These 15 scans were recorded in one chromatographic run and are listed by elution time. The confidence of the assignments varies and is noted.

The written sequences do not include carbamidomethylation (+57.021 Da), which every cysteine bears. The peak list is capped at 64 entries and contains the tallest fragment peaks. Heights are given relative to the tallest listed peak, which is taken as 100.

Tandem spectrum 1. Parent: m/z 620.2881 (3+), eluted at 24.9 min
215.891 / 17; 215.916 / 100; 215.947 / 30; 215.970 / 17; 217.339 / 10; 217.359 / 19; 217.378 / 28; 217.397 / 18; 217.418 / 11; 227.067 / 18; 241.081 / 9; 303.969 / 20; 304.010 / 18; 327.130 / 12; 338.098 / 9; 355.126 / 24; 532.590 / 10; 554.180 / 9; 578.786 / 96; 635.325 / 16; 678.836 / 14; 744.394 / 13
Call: EDQESLPADENTPEKR isolated at M+1 [0.90]
Molecular formula: C75H120N22O33
From protein: Recoverin (rcvrn2, Q6PC38)
Protein positions: 136-151
Peak labels: 227.067 b2-H2O, 355.126 b3-H2O, 578.786 y10++, 635.325 y11++, 678.836 y12++, 744.394 y6

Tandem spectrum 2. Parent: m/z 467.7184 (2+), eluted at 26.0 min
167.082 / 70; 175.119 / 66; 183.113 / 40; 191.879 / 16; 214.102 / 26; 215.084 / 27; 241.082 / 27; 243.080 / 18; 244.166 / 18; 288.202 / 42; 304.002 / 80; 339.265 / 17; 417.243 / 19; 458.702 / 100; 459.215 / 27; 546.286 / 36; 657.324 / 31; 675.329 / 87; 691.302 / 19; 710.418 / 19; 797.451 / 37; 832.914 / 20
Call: QMEEELR [0.70]; alternatively CVEEELR [0.25]
The fragments do not clearly separate these candidates.
Peak labels (first sequence): 175.119 y1, 243.080 b2-NH3, 288.202 y2, 417.243 y3, 546.286 y4, 675.329 y5

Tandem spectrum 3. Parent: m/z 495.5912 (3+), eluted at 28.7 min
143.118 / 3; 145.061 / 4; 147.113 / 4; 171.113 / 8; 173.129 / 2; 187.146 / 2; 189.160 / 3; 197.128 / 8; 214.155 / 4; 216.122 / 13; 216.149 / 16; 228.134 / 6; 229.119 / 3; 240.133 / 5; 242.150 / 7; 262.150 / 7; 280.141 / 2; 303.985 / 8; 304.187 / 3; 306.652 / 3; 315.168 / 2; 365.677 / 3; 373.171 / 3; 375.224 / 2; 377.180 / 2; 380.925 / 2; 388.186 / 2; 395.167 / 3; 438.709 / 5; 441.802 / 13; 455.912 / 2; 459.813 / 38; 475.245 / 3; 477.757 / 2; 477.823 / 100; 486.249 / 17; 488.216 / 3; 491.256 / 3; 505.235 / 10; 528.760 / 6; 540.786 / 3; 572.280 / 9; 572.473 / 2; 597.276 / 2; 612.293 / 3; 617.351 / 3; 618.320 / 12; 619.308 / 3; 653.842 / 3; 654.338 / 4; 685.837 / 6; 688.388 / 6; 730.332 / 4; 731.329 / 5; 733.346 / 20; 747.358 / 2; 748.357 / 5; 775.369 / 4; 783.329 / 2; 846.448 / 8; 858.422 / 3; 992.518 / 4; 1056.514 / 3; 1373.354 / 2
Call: IGAVSPTGHGEAIM[+15.9949]K isolated at M+1 [0.75]
Peak labels: 143.118 a2, 147.113 y1, 171.113 b2, 214.155 a3, 242.150 b3, 528.760 y10++, 572.280 y11++, 653.842 y14-CH4SO++, 654.338 y14-CH4SO++ isotope, 685.837 y14++, 858.422 y8, 992.518 y10-CH4SO, 1056.514 y10

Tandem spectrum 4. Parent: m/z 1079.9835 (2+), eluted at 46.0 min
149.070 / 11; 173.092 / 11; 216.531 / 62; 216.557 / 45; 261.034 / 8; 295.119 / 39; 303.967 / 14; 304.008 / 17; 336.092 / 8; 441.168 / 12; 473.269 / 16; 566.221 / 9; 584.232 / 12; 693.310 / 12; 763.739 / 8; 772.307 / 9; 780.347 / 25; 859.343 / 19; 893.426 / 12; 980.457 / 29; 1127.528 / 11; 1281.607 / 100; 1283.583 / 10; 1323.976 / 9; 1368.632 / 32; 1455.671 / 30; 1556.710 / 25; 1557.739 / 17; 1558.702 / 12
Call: ATEGDGATSSPGFSLSSSESQR isolated at M+1 [0.90]
Molecular formula: C86H136N26O39
From protein: Potassium voltage-gated channel subfamily B member 2 (kcnb2a, A0A8M2BAM8)
Protein positions: 736-757
Peak labels: 173.092 b2, 584.232 b7-H2O, 693.310 y6, 772.307 b9-H2O, 780.347 y7, 859.343 b10-H2O, 893.426 y8, 980.457 y9, 1127.528 y10, 1281.607 y12, 1368.632 y13, 1455.671 y14, 1556.710 y15

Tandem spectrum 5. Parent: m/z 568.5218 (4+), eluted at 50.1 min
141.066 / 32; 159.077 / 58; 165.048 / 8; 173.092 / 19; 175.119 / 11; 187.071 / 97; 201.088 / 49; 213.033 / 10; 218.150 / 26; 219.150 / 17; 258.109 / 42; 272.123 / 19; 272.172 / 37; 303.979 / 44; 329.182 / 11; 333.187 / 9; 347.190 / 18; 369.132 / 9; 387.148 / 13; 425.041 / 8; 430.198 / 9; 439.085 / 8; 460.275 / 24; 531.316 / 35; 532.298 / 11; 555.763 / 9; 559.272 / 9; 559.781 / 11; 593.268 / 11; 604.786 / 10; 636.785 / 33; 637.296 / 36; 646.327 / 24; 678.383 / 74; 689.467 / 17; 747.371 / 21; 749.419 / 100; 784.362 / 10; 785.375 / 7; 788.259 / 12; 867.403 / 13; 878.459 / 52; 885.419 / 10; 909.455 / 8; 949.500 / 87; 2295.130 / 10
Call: NLHQSGFTLSGTQM[+15.9949]DDHIPR isolated at M+1 [0.90]
Molecular formula: C95H148N30O33S
From protein: Dihydropyrimidinase-related protein 4 isoform X1 (dpysl4, A0A8M9Q8F2)
Protein positions: 636-655
Peak labels: 175.119 y1, 272.172 y2, 555.763 y9-H2O++, 593.268 y10++, 604.786 y11-CH4SO++, 636.785 y11++, 637.296 b6, 784.362 b7, 867.403 b8-H2O, 885.419 b8

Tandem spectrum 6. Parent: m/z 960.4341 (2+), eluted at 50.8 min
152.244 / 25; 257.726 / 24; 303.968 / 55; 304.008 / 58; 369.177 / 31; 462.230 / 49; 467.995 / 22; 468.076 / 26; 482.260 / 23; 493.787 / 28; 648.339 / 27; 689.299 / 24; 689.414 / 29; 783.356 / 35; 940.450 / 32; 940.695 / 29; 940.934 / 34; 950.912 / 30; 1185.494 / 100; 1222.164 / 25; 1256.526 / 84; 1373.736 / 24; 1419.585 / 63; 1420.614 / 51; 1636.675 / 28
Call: LGLSEYAGNCAGTYSGGNK isolated at M+1 [0.90]
Molecular formula: C80H123N23O30S
From protein: P-type phospholipid transporter (abca4b, F1R045)
Protein positions: 2100-2118
Peak labels: 462.230 y5, 482.260 b5-H2O, 783.356 y8, 950.912 precursor-H2O++, 1185.494 y12, 1256.526 y13, 1419.585 y14

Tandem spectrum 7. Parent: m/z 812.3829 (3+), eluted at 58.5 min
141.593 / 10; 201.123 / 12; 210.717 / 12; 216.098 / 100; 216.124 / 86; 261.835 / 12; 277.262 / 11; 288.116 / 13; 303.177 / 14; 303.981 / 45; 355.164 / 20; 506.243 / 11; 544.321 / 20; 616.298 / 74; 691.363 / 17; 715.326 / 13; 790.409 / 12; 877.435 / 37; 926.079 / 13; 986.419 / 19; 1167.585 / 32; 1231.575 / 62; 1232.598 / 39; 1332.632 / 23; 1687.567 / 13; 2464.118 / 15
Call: VTADGEAANSSVTPEQWM[+15.9949]LQQR isolated at M+1 [0.90]
Molecular formula: C101H160N30O38S
From protein: P-type phospholipid transporter (abca4b, F1R045)
Protein positions: 1328-1349
Peak labels: 201.123 b2, 216.124 y3++, 303.177 y2, 355.164 int. PEQ, 544.321 y4, 616.298 y9++, 691.363 y5, 715.326 b8, 877.435 y6, 986.419 b11-NH3, 1167.585 y9-CH4SO, 1231.575 y9, 1332.632 y10

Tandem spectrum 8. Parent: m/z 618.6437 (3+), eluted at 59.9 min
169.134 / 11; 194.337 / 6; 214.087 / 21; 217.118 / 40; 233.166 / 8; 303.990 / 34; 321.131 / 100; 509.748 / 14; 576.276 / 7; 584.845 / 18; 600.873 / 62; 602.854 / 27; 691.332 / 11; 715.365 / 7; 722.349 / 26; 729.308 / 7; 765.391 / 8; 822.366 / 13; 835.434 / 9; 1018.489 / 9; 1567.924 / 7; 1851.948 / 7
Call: EVHDIQIPVVM[+15.9949]DENAK isolated at M+1 [0.60]
Peak labels: 509.748 y9++, 576.276 b5-H2O, 722.349 b6, 822.366 y7, 835.434 b7, 1018.489 y9

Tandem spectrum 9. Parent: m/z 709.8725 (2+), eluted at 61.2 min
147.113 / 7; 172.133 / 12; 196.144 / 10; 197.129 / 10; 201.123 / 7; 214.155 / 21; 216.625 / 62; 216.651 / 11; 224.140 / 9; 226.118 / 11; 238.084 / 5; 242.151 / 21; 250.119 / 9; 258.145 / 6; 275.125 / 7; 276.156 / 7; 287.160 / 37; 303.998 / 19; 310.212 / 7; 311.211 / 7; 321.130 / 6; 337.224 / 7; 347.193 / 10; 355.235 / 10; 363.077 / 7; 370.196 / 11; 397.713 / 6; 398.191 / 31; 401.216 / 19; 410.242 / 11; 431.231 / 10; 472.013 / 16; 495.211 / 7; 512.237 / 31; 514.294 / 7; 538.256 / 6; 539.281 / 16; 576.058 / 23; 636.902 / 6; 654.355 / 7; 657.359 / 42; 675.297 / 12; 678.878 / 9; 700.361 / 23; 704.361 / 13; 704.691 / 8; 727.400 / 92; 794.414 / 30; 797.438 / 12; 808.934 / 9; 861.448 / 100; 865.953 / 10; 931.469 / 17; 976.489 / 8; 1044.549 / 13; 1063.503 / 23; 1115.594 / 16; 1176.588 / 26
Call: QLISDPSYLPER isolated at M+1 [0.99]
Molecular formula: C63H100N16O21
From protein: Rab GDP dissociation inhibitor (zgc:112334, A0A0R4IED7)
Protein positions: 277-288
Peak labels: 214.155 a2, 224.140 b2-H2O, 242.151 b2, 337.224 b3-H2O, 355.235 b3, 401.216 y3, 431.231 y7++, 514.294 y4, 539.281 b5-H2O, 654.355 b6, 700.361 precursor-H2O++, 861.448 y7, 976.489 y8, 1063.503 y9, 1176.588 y10

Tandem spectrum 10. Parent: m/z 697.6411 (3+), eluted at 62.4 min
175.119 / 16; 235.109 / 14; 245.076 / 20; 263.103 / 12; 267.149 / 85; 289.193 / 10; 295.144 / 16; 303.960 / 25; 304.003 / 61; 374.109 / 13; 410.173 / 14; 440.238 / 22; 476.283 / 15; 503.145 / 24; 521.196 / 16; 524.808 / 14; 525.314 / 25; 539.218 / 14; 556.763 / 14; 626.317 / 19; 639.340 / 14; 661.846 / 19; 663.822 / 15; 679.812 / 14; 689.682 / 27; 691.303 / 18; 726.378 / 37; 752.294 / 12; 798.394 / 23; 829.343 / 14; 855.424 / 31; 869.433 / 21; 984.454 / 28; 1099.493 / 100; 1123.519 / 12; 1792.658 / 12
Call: QM[+15.9949]DELVDMGGEATAWHQR isolated at M+1 [0.90]
Molecular formula: C86H132N26O31S2
From protein: Synaptic vesicle glycoprotein 2A (sv2a, E7F6Z2)
Protein positions: 394-411
Peak labels: 175.119 y1, 374.109 b3-NH3, 440.238 y3, 503.145 b4-NH3, 556.763 y10++, 626.317 y4, 679.812 y12++, 691.303 precursor-H2O+++, 798.394 y6, 829.343 b7-H2O, 869.433 y7

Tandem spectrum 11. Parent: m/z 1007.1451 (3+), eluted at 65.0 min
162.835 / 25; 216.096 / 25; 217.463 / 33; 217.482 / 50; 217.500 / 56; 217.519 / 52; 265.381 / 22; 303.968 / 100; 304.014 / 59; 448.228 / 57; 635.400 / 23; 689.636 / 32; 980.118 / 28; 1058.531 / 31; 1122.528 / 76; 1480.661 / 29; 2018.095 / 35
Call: TNPAKPDVNPSDVEVSGTSPDTM[+15.9949]TISWR isolated at M+2 [0.60]
Peak labels: 216.096 b2, 448.228 y3, 1058.531 y9-CH4SO, 1122.528 y9

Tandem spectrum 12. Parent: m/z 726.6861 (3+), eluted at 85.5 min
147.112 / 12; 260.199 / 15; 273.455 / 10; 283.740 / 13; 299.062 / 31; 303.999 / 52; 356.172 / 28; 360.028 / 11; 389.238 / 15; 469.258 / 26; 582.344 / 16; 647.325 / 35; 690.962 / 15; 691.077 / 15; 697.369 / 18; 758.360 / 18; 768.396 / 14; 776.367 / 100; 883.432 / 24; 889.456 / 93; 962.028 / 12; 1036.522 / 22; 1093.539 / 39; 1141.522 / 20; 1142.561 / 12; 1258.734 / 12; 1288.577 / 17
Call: AFHLLDADNSGFIEEEELK isolated at M+1 [0.99]
Molecular formula: C97H145N23O34
From protein: Parvalbumin 6 isoform X1 (pvalb6, A0AC58IIH2)
Protein positions: 140-158
Peak labels: 147.112 y1, 260.199 y2, 356.172 b3, 389.238 y3, 469.258 b4, 582.344 b5, 647.325 y5, 697.369 b6, 758.360 y6-H2O, 768.396 b7, 776.367 y6, 883.432 b8, 889.456 y7, 1036.522 y8, 1093.539 y9, 1141.522 b11, 1288.577 b12

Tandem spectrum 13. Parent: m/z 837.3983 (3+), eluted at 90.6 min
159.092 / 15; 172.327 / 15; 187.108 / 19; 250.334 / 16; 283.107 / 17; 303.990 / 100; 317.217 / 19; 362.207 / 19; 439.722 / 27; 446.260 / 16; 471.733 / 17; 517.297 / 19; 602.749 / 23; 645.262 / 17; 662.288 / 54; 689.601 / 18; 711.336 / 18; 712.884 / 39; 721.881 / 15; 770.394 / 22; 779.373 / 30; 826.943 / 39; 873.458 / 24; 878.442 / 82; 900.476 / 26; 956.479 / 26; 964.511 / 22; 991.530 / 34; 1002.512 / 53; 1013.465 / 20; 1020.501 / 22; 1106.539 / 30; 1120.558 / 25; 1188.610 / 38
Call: WNTDNM[+15.9949]LTTEVSVEDQLAEGLK isolated at M+1 [0.90]
Molecular formula: C106H169N27O41S
From protein: Non-selective voltage-gated ion channel VDAC3 (zgc:56235, Q7ZV39)
Protein positions: 75-96
Peak labels: 159.092 imm. W, 317.217 y3, 446.260 y4, 517.297 y5, 873.458 y8, 1002.512 y9, 1188.610 y11

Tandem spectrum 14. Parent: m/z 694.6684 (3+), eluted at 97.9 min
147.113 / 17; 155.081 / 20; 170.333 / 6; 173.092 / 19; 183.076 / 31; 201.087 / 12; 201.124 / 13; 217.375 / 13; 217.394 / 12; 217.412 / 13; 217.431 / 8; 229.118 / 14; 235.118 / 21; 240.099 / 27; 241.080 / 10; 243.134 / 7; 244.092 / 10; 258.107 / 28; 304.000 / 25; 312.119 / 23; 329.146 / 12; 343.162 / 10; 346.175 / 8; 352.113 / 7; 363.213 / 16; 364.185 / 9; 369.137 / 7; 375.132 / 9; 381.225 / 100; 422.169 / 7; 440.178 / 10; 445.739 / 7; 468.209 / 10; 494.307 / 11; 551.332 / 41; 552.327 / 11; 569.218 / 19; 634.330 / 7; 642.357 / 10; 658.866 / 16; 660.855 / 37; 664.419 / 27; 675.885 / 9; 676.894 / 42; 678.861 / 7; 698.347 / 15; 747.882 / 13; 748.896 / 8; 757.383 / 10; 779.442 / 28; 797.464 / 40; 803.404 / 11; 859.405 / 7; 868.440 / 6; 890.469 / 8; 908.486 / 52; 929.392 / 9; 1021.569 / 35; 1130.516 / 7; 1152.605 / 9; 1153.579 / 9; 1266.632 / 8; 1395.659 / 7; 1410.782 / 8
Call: EAEQEVENMLEDLGLPHK isolated at M+1 [0.99]
Molecular formula: C88H141N23O33S
From protein: P-type phospholipid transporter (abca4b, F1R045)
Protein positions: 1088-1105
Peak labels: 147.113 y1, 173.092 a2, 183.076 b2-H2O, 201.087 b2, 201.124 int. EV-CO, 229.118 int. EV, 235.118 int. PH, 240.099 int. EQ-H2O, 243.134 int. LE, 244.092 int. EN, 258.107 int. EQ, 312.119 b3-H2O, 329.146 int. AEQ, 343.162 int. VEN, 363.213 y3-H2O, 375.132 int. ENM, 381.225 y3, 440.178 b4-H2O, 445.739 y8-H2O++, 494.307 y4, 551.332 y5, 569.218 b5-H2O, 664.419 y6, 698.347 y12++, 747.882 y13++, 779.442 y7, 803.404 y14-H2O++, 890.469 y8-H2O, 908.486 y8, 929.392 b8, 1021.569 y9, 1152.605 y10, 1266.632 y11

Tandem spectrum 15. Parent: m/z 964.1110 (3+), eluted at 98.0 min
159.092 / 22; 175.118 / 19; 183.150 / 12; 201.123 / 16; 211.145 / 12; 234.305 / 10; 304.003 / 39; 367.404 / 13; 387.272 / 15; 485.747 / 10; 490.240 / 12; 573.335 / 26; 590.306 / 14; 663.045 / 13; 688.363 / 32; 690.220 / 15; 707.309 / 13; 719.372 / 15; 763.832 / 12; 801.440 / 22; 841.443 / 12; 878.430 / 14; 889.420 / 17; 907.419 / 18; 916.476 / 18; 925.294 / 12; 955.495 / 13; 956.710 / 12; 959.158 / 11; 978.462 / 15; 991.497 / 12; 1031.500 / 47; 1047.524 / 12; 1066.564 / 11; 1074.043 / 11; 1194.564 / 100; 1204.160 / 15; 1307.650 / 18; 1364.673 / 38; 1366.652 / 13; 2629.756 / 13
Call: PLYSMDTVASSENMGIYDDIDADVLR [0.99]
Molecular formula: C123H192N30O46S2
From protein: ATP synthase subunit gamma (atp5f1c, A0A8M1P526)
Protein positions: 197-222
Peak labels: 175.118 y1, 183.150 a2, 201.123 int. TV, 211.145 b2, 387.272 y3, 573.335 y5, 688.363 y6, 707.309 b6, 801.440 y7, 889.420 b8-H2O, 907.419 b8, 916.476 y8, 978.462 b9, 1031.500 y9, 1194.564 y10, 1307.650 y11, 1364.673 y12

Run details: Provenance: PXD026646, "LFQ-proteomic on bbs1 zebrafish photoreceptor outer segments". The biological material was derived from Danio rerio. Conditions of this sample: material: photoreceptor outer segments (retina); genotype: wild type sibling; time: adult, 5 months; extract: sucrose gradient enriched outer segments. Digested with trypsin. The spectra come from Q Exactive HF, and fragmentation was by HCD.